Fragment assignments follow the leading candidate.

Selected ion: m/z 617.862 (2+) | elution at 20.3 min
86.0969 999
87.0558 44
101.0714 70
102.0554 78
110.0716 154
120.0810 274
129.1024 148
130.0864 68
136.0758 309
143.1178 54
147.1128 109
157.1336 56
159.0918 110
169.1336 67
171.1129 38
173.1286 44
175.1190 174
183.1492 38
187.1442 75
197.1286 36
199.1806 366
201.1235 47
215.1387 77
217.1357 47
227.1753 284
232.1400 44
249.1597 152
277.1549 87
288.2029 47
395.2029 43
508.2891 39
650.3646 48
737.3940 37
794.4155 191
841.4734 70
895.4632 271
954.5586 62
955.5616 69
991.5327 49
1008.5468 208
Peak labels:
- 175.12: y1 +R
- 232.14: y2 +G
- 395.20: y3 +Y
- 508.29: y4 +L
- 737.39: y6 +TQ
- 794.42: y7 +G
- 895.46: y8 +T
- 1008.55: y9 +L
- 227.18: b2 +LL
- 199.18: a2
- 187.14: internal LT-CO
- 197.13: internal LT-H2O
- 215.14: internal LT
- 249.16: internal LY-CO
- 277.15: internal LY
- 86.10: imm(L/I)
- 101.07: imm(Q)
- 136.08: imm(Y)
Putative IDs:
1. LLLTGTQLYGR - near certain
Modified residues: none
Calculated mass: 1233.7081 Da
Cleavages seen: 8 of 10
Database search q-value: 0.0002
Protein match: Integrin alpha-IIb (ITGA2B, P08514)
Protein's organism: Homo sapiens
Precursor neutral mass: 1233.709 Da
Peptide ends: one end was not made by the enzyme
Stretches of unproven order: T6-Q7

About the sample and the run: Sample from Homo sapiens. The protein sample was treated with trypsin for digestion. The instrument in this experiment was Q Exactive; ions were fragmented by HCD.